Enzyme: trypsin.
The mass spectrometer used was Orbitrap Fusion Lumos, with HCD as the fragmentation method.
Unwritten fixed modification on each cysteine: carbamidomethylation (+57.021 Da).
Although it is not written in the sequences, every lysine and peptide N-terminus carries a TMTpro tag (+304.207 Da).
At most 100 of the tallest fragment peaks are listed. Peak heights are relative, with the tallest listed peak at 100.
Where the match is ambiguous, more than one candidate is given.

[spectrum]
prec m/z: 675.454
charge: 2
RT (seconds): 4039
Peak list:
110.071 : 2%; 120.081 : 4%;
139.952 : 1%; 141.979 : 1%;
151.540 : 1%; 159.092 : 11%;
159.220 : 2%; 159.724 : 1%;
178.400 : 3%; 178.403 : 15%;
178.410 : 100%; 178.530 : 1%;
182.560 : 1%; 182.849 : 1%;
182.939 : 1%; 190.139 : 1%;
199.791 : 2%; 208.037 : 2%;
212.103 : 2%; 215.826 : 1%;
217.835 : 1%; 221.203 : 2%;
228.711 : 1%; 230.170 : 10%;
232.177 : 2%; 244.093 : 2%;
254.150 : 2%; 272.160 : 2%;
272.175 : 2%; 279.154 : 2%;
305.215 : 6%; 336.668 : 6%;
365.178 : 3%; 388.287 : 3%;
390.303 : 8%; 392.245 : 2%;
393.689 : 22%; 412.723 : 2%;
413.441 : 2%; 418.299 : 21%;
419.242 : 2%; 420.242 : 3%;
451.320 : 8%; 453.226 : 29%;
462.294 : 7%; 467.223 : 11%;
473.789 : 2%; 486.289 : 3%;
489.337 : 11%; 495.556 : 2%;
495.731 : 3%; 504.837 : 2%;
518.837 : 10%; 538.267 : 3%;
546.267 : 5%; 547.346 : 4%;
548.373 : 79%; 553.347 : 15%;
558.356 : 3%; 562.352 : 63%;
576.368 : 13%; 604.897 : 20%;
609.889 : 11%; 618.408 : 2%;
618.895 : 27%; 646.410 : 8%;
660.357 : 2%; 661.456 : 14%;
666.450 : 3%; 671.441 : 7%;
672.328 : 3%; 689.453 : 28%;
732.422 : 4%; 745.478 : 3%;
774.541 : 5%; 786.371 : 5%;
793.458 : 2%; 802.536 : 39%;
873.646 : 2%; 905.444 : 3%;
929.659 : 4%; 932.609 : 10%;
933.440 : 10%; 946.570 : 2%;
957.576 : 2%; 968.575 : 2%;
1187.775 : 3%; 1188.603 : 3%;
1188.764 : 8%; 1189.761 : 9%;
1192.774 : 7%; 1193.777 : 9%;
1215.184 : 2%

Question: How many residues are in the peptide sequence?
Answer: Peptide length = 7 residues.

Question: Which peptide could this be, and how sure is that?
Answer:
#1 IASLIPK (confidence 98%)

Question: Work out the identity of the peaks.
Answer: 451.320 = y1, 548.373 = y2, 661.456 = y3, 774.541 = y4, 932.609 = y6, 418.299 = b1, 489.337 = b2, 576.368 = b3, 689.453 = b4, 802.536 = b5, 558.356 = b3-18, 671.441 = b4-18, 390.303 = a1, 666.450 = parent-18^2, 254.150 = internal ASL-18, 272.160 = internal ASL, 305.215 = intact tag

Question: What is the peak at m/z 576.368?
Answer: m/z 576.368 = b3; the first 3 residues (IAS), charge 1+.